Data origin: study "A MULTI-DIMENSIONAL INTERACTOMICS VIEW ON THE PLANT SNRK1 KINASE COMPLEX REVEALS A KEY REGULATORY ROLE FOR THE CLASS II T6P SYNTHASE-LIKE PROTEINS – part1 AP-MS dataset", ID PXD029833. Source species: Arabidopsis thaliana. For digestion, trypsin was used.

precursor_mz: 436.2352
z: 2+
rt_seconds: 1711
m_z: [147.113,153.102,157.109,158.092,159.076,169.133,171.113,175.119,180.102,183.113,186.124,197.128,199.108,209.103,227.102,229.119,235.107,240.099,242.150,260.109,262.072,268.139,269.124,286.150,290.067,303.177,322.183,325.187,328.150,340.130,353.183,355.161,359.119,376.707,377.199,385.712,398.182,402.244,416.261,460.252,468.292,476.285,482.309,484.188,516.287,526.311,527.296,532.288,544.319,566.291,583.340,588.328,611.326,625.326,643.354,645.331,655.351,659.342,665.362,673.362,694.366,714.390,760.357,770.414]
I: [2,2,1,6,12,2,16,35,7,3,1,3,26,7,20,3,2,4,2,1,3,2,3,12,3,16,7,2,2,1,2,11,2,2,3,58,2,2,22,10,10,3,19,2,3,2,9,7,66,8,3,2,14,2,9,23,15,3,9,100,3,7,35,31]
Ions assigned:
- y5, 673.362
- y4, 544.319
- y6++, 385.712
- y1, 175.119
- y6, 770.414
- b2, 199.108
- y3, 416.261
- internal PE, 227.102
- y2, 303.177
- a2, 171.113
- y5-H2O, 655.351
- y2-NH3, 286.150
- internal PEQ, 355.161
- y4-NH3, 527.296
- y1-NH3, 158.092
- y6-NH3++, 377.199
- b3, 328.150
- internal QI, 242.150
- y6-H2O++, 376.707
- y4-H2O, 526.311
- y1-H2O, 157.109
Candidate: TPEQIQR (prob. 0.98)
Calculated monoisotopic mass: 870.4559 Da
Measured neutral mass: 870.456 Da
Stretches of unproven order: none